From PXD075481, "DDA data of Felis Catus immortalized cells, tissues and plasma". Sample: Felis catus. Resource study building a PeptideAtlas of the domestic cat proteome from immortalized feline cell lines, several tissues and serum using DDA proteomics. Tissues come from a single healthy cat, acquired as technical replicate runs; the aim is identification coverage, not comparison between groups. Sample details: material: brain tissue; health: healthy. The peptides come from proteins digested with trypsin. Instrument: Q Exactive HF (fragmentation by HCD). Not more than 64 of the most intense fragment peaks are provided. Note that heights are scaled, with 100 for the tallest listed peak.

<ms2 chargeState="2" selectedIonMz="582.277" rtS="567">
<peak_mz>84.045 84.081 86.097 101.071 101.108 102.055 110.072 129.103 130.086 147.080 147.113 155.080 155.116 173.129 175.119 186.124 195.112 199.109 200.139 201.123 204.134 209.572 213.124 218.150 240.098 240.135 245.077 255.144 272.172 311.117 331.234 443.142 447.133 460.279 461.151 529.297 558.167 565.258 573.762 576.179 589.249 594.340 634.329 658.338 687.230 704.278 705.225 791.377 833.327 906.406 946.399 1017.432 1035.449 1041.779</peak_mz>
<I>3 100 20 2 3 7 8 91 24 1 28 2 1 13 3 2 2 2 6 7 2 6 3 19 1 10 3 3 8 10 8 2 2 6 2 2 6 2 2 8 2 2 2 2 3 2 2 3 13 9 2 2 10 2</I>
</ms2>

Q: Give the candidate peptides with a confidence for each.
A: KEDTDDEIAK [very strong]

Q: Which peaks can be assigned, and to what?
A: y1 at 147.113, y2 at 218.150, y3 at 331.234, y4 at 460.279, y7 at 791.377, y8 at 906.406, y9 at 1035.449, b5 at 589.249, b6 at 704.278, b7 at 833.327, b8 at 946.399, b9 at 1017.432, y1-H2O at 129.103, y1-NH3 at 130.086, y2-H2O at 200.139, y2-NH3 at 201.123, b2-H2O at 240.135, a1 at 101.108, prec-NH3²⁺ at 573.762, int(DTDD) at 447.133, int(EDTD) at 461.151, E-H2O immonium at 84.045, K-NH3 immonium at 84.081, L/I immonium at 86.097, E immonium at 102.055

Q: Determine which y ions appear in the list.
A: y1, y2, y3, y4, y7, y8 and y9.

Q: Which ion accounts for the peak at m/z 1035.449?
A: The peak at m/z 1035.449 belongs to y9, i.e. the last 9 residues (EDTDDEIAK), charge 1+.

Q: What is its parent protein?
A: Calnexin (CANX, A0ABI7ZKC6), residues 91 to 100.

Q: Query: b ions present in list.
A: b5, b6, b7, b8 and b9.